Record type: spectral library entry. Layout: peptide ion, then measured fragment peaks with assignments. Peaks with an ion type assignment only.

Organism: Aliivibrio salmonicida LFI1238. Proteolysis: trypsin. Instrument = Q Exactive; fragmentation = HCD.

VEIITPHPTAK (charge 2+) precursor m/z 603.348
84.0450 (8.6) <imm. E-H2O>, 84.0813 (21.4) <imm. K-NH3>, 86.0969 (80.0) <imm. L/I>, 102.0553 (11.9) <imm. E>, 110.0715 (40.2) <imm. H>,
129.1022 (32.4) <y1-H2O>, 130.0865 (9.2) <y1-NH3>, 147.1127 (16.6) <y1>, 187.1440 (2.7) <int(IT-CO)>, 197.1289 (3.3) <int(IT-H2O)>,
199.1805 (14.7) <int(II-CO)>, 201.1231 (48.0) <a2>, 207.1236 (4.3) <int(PH-CO)>, 215.1389 (14.8) <int(IT)>, 218.1502 (6.5) <y2>,
227.1749 (10.3) <int(II)>, 229.1181 (100.0) <b2>, 235.1185 (13.2) <int(PH)>, 243.1340 (5.3) <int(EI)>, 325.6845 (7.3) <y6(2+)>,
328.2238 (2.5) <int(IIT)>, 342.2016 (16.8) <b3>, 398.2405 (2.4) <y4-H2O>, 416.2495 (28.9) <y4>, 535.2977 (5.2) <y5-H2O>,
544.8099 (2.7) <y10-H2O(2+)>, 553.3109 (6.2) <y5>, 650.3613 (20.9) <y6>, 751.4093 (15.2) <y7>, 864.4924 (12.9) <y8>,
977.5735 (6.8) <y9>
Conf.: firm, 99%

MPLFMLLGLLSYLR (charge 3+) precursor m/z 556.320
120.0809 (7.1) <imm. F>, 136.0757 (11.8) <imm. Y>, 143.1179 (10.9) <int(LG-CO)>, 158.0923 (5.6) <y1-NH3>, 171.1128 (5.4) <int(LG)>,
173.1286 (3.7) <int(LS-CO)>, 175.1189 (26.1) <y1>, 183.1490 (8.6) <int(PL-CO)>, 201.1231 (5.8) <int(LS)>, 211.1440 (11.3) <int(PL)>,
223.1076 (9.0) <int(SY-CO)>, 249.1596 (8.0) <int(YL-CO)>, 251.1023 (7.7) <int(SY)>, 271.1762 (12.3) <y2-NH3>, 277.1546 (1.9) <int(YL)>,
279.1155 (3.5) <int(FM)>, 284.1966 (3.4) <int(LLG)>, 288.2027 (8.9) <y2>, 324.1740 (2.6) <b3-H2O>, 342.1844 (6.3) <b3>,
346.1760 (2.5) <int(LSY-H2O)>, 358.2123 (18.0) <int(PLF)>, 364.1860 (3.4) <int(LSY)>, 392.1996 (4.5) <int(LFM)>, 434.2382 (3.7) <y3-NH3>,
451.2660 (22.9) <y3>, 461.2580 (8.7) <a4>, 489.2532 (18.4) <b4>, 505.2848 (2.5) <int(LFML)>, 520.2847 (3.6) <y4-H2O>,
521.2722 (2.2) <y4-NH3>, 538.2984 (100.0) <y4>, 592.3015 (2.5) <a5>, 602.3372 (14.8) <int(PLFML)>, 620.2931 (10.0) <b5>,
633.3735 (4.7) <y5-H2O>, 651.3820 (59.9) <y5>, 705.3806 (6.3) <a6>, 715.4218 (5.4) <int(PLFMLL)>, 733.3755 (14.2) <b6>,
764.4648 (7.0) <y6>, 803.4791 (3.4) <y7-H2O>, 821.4874 (29.8) <y7>, 903.4810 (9.1) <b8>, 934.5724 (3.4) <y8>
Conf.: firm, 99%

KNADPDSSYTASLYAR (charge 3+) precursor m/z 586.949
136.0757 (100.0) <imm. Y>, 145.0972 (8.8) <int(TA-CO)>, 158.0924 (8.1) <y1-NH3>, 159.0765 (5.1) <int(AS)>, 173.0921 (10.5) <int(TA)>,
173.1284 (10.5) <int(SL-CO)>, 175.1189 (30.7) <y1>, 185.0920 (4.5) <int(DP-CO)>, 186.0871 (6.8) <int(NA)>, 201.1233 (9.9) <int(SL)>,
213.0869 (13.5) <int(DP)>, 226.1186 (4.8) <b2-NH3>, 229.1297 (6.2) <y2-NH3>, 246.1559 (9.4) <y2>, 300.1191 (6.4) <int(PDS)>,
392.1924 (8.9) <y3-NH3>, 409.2192 (34.0) <y3>, 429.2094 (25.0) <b4>, 522.3035 (19.4) <y4>, 609.3353 (64.6) <y5>,
641.2896 (9.3) <b6>, 680.3721 (48.3) <y6>, 710.3090 (5.3) <b7-H2O>, 728.3208 (8.2) <b7>, 763.4100 (4.8) <y7-H2O>,
781.4205 (47.6) <y7>, 797.3417 (17.4) <b8-H2O>, 815.3523 (22.6) <b8>, 944.4835 (10.5) <y8>, 978.4172 (8.7) <b9>
Conf.: firm, 99%

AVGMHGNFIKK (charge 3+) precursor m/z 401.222
84.0812 (40.9) <imm. K-NH3>, 86.0969 (31.3) <imm. L/I>, 101.1078 (2.1) <imm. K>, 104.0533 (1.9) <imm. M>, 110.0714 (37.6) <imm. H>,
120.0808 (11.7) <imm. F>, 129.1022 (78.0) <y1-H2O>, 130.0861 (17.5) <y1-NH3>, 143.1178 (100.0) <a2>, 147.1126 (30.4) <y1>,
171.1125 (15.8) <b2>, 228.1342 (2.5) <b3>, 275.2073 (10.1) <y2>, 319.1401 (6.8) <int(GNF)>, 326.1279 (6.4) <int(GMH)>,
422.2450 (24.9) <y7(2+)>, 487.7668 (2.4) <y8(2+)>, 516.2758 (22.3) <y9(2+)>, 565.8115 (2.3) <y10(2+)>, 706.4230 (8.9) <y6>,
843.4820 (2.0) <y7>
Conf.: firm, 99%

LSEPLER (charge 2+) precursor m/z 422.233
70.0658 (16.2) <imm. P>, 84.0450 (11.1) <imm. E-H2O>, 86.0970 (100.0) <imm. L/I>, 102.0554 (21.1) <imm. E>, 158.0924 (1.5) <y1-NH3>,
173.1285 (19.2) <a2>, 175.1190 (21.5) <y1>, 183.1128 (20.5) <b2-H2O>, 189.0872 (2.2) <int(SE-CO)>, 199.0713 (6.4) <int(SE-H2O)>,
201.1234 (15.5) <b2>, 217.0820 (4.5) <int(SE)>, 257.6526 (7.6) <y4(2+)>, 304.1615 (4.3) <y2>, 312.1560 (4.1) <b3-H2O>,
399.2359 (1.5) <y3-H2O>, 417.2447 (2.0) <y3>, 497.2717 (2.1) <y4-NH3>, 514.2982 (22.3) <y4>, 643.3411 (4.5) <y5>,
730.3710 (4.7) <y6>
Conf.: firm, 99%

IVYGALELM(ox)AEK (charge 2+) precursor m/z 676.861
102.0552 (3.6) <imm. E>, 129.1022 (19.7) <y1-H2O>, 130.0863 (6.8) <y1-NH3>, 136.0756 (58.3) <imm. Y>, 147.1127 (10.5) <y1>,
157.1334 (6.1) <int(AL-CO)>, 185.1283 (4.1) <int(AL)>, 185.1647 (100.0) <a2>, 193.0971 (5.0) <int(YG-CO)>, 213.1595 (40.7) <b2>,
215.1387 (3.4) <int(LE-CO)>, 219.0800 (1.7) <int(M(ox)A)>, 221.0919 (21.2) <int(YG)>, 235.1437 (4.6) <int(VY-CO)>, 242.1494 (4.2) <int(GAL)>,
243.1335 (3.4) <int(LE)>, 258.1448 (3.6) <y2-H2O>, 261.1258 (2.0) <int(LM(ox))>, 263.1382 (2.2) <int(VY)>, 276.1549 (3.1) <y2>,
292.1287 (16.0) <int(YGA)>, 314.1704 (1.8) <int(ALE)>, 320.1600 (2.7) <int(VYG)>, 347.1922 (5.6) <y3>, 371.1919 (1.8) <int(GALE)>,
405.2120 (2.8) <int(YGAL)>, 430.2293 (5.3) <y4-CH4SO>, 494.2273 (6.8) <y4>, 543.3130 (4.5) <y5-CH4SO>, 607.3120 (9.1) <y5>,
672.3566 (4.5) <y6-CH4SO>, 736.3536 (10.4) <y6>, 785.4393 (6.1) <y7-CH4SO>, 849.4336 (7.6) <y7>, 856.4762 (2.7) <y8-CH4SO>,
913.4979 (8.5) <y9-CH4SO>, 920.4764 (3.5) <y8>, 977.4966 (11.9) <y9>, 1076.5615 (11.8) <y10-CH4SO>, 1140.5599 (9.6) <y10>
Conf.: firm, 99%